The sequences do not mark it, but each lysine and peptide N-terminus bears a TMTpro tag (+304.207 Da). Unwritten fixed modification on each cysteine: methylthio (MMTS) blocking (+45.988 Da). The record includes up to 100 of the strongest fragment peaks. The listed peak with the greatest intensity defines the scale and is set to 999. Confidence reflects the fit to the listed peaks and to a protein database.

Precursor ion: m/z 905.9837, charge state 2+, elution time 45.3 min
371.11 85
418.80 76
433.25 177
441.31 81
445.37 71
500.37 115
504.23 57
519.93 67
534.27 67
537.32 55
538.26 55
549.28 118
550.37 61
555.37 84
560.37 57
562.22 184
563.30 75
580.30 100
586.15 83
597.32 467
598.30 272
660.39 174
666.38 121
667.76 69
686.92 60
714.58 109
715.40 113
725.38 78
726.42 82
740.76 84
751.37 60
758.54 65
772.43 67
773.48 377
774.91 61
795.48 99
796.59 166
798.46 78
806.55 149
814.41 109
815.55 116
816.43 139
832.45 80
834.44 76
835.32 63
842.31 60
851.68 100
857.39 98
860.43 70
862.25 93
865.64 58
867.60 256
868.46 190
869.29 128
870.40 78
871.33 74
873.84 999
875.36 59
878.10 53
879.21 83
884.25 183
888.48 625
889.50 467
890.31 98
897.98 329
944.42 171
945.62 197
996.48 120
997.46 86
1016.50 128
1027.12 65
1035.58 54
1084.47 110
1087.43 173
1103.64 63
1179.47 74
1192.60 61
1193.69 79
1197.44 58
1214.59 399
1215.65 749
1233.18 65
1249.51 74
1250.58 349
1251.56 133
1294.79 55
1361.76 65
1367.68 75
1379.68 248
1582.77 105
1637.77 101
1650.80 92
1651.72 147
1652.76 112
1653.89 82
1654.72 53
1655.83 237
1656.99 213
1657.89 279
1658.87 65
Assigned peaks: {"y5": 597.32, "b9": 1214.59, "y8": 867.60, "b2": 562.22, "b1": 433.25, "b6": 944.42, "y7": 796.59, "y9": 996.48, "b5": 815.55, "y4": 500.37, "y5-NH3": 580.30, "b5-NH3": 798.46, "y6": 725.38, "b2 iso1": 563.30, "y12": 1249.51, "a2": 534.27, "y13-NH3": 1361.76, "y11": 1192.60, "b10-NH3": 1294.79}
Call: QEGPVEAAQPPVER
Est. probability: 0.99
Molecular formula: C72[13C]7H128N20[15N]2O26
Mass error: -0.9 ppm
Matched intensity: 20%
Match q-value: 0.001
Protein: Capping protein-inhibiting regulator of actin dynamics (CRACD, Q6ZU35)
Position in protein: 494-507
Observed mass: 1809.953 Da

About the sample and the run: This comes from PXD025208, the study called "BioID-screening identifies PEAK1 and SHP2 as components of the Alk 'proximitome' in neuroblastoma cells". This one is from Homo sapiens. Streptavidin pull-down of biotinylated proteins, on-bead LysC/trypsin digestion, TMTpro 16-plex labelling, high-pH reversed-phase fractionation into 5 fractions; nanoLC C18 on Orbitrap Fusion Lumos, SPS-MS3 reporter quantitation. Experimental condition: strain: neuroblastoma cell line expressing inducible ALK-BirA*; material: cells; extract: streptavidin pull-down of biotinylated proteins. Cleavage enzyme: trypsin. Tandem mass spectra were obtained on Orbitrap Fusion Lumos by means of CID fragmentation. The fragment scans are low resolution (about ±0.5 m/z).